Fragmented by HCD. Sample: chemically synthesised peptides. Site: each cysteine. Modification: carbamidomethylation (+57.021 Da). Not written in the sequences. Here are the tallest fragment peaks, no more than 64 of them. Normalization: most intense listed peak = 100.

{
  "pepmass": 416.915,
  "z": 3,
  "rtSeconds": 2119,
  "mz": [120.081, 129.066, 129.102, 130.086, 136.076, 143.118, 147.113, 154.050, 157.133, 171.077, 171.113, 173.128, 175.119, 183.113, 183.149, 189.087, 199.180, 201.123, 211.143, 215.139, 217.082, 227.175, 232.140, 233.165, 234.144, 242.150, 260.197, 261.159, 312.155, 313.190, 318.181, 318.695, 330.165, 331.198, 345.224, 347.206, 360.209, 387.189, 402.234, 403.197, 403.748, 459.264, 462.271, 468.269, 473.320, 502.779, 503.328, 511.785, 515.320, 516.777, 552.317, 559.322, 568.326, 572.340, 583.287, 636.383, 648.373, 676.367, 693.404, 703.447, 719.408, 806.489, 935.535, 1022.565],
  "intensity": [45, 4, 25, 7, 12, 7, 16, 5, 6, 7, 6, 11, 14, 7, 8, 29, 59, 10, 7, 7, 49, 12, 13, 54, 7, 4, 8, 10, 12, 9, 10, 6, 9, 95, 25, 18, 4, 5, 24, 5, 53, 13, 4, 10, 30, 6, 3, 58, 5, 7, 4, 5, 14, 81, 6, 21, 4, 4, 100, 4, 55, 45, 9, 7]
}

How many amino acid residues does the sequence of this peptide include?
Its length is 11 residues.

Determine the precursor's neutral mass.
The neutral mass is 1247.723 Da, from (m/z − 1.00728) × 3.

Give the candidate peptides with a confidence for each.
LLSELGYKLGR - 0.99

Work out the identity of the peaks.
* 693.404 = y6
* 199.180 = a2
* 511.785 = y9^2
* 403.748 = y7^2
* 217.082 = int(SE)
* 806.489 = y7
* 473.320 = y4
* 189.087 = int(SE-28)
* 345.224 = y3
* 636.383 = y5
* 347.206 = y6^2
* 568.326 = y10^2
* 175.119 = y1
* 459.264 = y8-18^2
* 232.140 = y2
* 227.175 = b2
* 312.155 = int(LSE-18)
* 136.076 = imm Y
* 173.128 = int(LS-28)
* 201.123 = int(LS)
* 468.269 = y8^2
* 330.165 = int(LSE)
* 935.535 = y8
* 143.118 = int(LG-28)
* 1022.565 = y9
* 183.113 = int(LS-18)
* 171.113 = int(LG)
* 318.695 = y5^2
* 502.779 = y9-18^2
* 559.322 = y10-18^2
* 387.189 = int(SELG)
* 462.271 = int(LGYK)

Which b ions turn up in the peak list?
b2.

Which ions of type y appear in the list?
y1, y2, y3, y4, y5, y6, y7, y8, y9 and y10.

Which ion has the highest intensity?
The peak at m/z 693.404 belongs to y6, i.e. the last 6 residues (GYKLGR), charge 1+.

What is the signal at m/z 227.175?
The annotation at m/z 227.175 is b2, which stands for the first 2 residues (LL), charge 1+.